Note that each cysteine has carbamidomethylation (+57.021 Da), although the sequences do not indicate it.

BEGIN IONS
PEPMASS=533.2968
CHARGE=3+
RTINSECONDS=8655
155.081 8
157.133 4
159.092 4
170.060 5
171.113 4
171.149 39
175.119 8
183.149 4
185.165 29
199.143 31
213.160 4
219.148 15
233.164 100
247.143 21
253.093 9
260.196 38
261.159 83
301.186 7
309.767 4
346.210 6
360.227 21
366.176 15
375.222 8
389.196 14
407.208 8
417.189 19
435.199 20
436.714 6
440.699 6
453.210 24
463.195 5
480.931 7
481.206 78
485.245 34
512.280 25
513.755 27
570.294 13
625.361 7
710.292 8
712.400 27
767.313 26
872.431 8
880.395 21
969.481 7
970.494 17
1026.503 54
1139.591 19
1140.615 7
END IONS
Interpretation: LFVVIGPCSIHDIK (confidence 0.99)
Modified residues: only the fixed ones
Molecular formula: C74H120N18O19S
Calculated mass: 1596.8698 Da
Mass error: -0.8 ppm
Matched intensity: 72%
Protein match: Phospho-2-dehydro-3-deoxyheptonate aldolase (PA1750, Q9I2Y7)
Order not fixed by the main ion series: L1-F2, I13-K14
Assignments:
155.081,internal GP
171.113,internal IG
171.149,internal VV-CO
185.165,internal VI-CO
199.143,internal VV
213.160,internal VI
219.148,internal FV-CO
233.164,a2
247.143,internal FV
253.093,internal HD
260.196,y2
261.159,b2
346.210,internal FVV
360.227,b3
366.176,internal IHD
375.222,y3
436.714,y7^2+
453.210,internal SIHD
485.245,y8^2+
512.280,y4
513.755,y9^2+
570.294,y10^2+
625.361,y5
710.292,internal PCSIHD
712.400,y6
872.431,y7
969.481,y8
1026.503,y9
1139.591,y10

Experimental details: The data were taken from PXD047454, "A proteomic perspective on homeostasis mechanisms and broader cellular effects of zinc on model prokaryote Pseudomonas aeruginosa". Sample: Pseudomonas aeruginosa PAO1. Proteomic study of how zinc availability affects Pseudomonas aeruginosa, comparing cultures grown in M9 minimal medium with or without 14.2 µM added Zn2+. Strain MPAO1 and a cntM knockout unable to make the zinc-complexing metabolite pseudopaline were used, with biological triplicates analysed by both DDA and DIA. Experimental condition: material: cells; medium: M9 minimal medium; time: 16 h (mid-log phase). Enzyme: trypsin. Which instrument? Q Exactive.